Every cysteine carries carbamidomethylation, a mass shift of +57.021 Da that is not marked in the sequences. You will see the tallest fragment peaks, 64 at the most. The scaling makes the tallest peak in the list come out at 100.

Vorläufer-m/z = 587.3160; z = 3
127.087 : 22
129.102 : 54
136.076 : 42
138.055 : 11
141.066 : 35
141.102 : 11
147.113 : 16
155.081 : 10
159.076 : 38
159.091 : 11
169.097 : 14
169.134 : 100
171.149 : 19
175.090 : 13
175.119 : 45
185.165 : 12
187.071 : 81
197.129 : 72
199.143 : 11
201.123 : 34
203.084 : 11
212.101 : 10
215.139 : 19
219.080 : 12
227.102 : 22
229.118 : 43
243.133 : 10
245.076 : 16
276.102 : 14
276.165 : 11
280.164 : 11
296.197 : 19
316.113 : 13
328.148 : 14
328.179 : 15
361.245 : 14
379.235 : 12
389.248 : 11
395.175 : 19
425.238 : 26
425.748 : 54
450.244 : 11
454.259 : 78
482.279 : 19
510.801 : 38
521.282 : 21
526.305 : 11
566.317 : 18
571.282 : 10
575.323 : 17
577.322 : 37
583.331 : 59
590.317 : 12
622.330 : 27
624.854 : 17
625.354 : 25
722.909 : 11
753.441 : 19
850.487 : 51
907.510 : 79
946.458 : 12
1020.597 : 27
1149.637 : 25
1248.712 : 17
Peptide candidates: {"ADEPVVELGPGLGHLTR": "99%"}
Mods: none | Intensity explained: 71% | Cleavages seen: 13 of 16 | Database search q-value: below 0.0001 | Source protein: Ribosomal RNA small subunit methyltransferase A (rsmA, Q1DAP2) | Species: Myxococcus xanthus
Peak identities:
127.087 : 22 = internal GP-CO
129.102 : 54 = ?
136.076 : 42 = ?
138.055 : 11 = ?
141.066 : 35 = ?
141.102 : 11 = ?
147.113 : 16 = ?
155.081 : 10 = internal GP
159.076 : 38 = a2+
159.091 : 11 = ?
169.097 : 14 = ?
169.134 : 100 = internal PV-CO
171.149 : 19 = internal VV-CO
175.090 : 13 = ?
175.119 : 45 = y1+
185.165 : 12 = ?
187.071 : 81 = b2+
197.129 : 72 = internal PV
199.143 : 11 = internal VV
201.123 : 34 = internal VE-CO
203.084 : 11 = ?
212.101 : 10 = internal GPG
215.139 : 19 = internal LT
219.080 : 12 = ?
227.102 : 22 = internal EP
229.118 : 43 = internal VE
243.133 : 10 = internal EL
245.076 : 16 = internal DE
276.102 : 14 = ?
276.165 : 11 = y2+
280.164 : 11 = ?
296.197 : 19 = internal PVV
316.113 : 13 = b3+
328.148 : 14 = ?
328.179 : 15 = ?
361.245 : 14 = ?
379.235 : 12 = ?
389.248 : 11 = y3+
395.175 : 19 = ?
425.238 : 26 = internal EPVV
425.748 : 54 = y8++
450.244 : 11 = ?
454.259 : 78 = y9++
482.279 : 19 = y14+++
510.801 : 38 = y10++
521.282 : 21 = ?
526.305 : 11 = y4+
566.317 : 18 = y11-H2O++
571.282 : 10 = ?
575.323 : 17 = y11++
577.322 : 37 = ?
583.331 : 59 = y5+
590.317 : 12 = ?
622.330 : 27 = ?
624.854 : 17 = y12++
625.354 : 25 = y12++ 13C
722.909 : 11 = ?
753.441 : 19 = y7+
850.487 : 51 = y8+
907.510 : 79 = y9+
946.458 : 12 = ?
1020.597 : 27 = y10+
1149.637 : 25 = y11+
1248.712 : 17 = y12+

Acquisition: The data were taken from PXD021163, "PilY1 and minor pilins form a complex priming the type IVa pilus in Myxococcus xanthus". The sample derives from Myxococcus xanthus DK 1622. Sample details: strain: DK1622 derivative. The peptides result from digestion with trypsin. These spectra were measured on Q Exactive.